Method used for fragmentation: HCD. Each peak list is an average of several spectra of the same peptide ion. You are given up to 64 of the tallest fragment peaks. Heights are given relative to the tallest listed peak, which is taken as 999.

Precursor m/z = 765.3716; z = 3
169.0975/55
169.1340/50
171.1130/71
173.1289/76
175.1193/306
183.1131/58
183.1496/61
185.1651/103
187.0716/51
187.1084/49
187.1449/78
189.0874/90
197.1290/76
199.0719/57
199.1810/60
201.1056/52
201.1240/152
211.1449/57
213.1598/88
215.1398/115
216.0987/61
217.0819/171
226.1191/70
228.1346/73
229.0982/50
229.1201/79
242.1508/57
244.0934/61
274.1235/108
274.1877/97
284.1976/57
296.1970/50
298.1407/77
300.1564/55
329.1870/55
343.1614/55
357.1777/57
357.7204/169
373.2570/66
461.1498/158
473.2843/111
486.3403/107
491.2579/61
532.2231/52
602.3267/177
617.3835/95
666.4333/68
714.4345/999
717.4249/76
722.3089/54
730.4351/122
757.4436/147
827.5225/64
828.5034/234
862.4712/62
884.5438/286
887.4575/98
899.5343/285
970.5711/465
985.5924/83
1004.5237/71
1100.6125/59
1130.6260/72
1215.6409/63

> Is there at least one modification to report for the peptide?
Yes, it has oxidation on M5.

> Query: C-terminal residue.
Residue: arginine (R).

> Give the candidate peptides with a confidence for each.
{"ASTTM[Oxidation]DVQSAADDTGLPMLVVR": 0.99}

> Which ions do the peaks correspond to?
y1 175.12
y2 274.19
b4-18 343.16
y6(2+) 357.72
y3 373.26
y4 486.34
y5 617.38
y6 714.43
b7 722.31
y7 827.52
y8 884.54
y9 985.59
y10 1100.61
y11 1215.64

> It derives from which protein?
Outer membrane protein assembly factor BamC (bamC, P0A903), residues 224 to 245.

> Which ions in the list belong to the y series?
y1, y2, y3, y4, y5, y6, y7, y8, y9, y10 and y11.

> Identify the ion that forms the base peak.
Ion: y6. m/z: 714.4345. Corresponds to the last 6 residues (PMLVVR), charge 1+.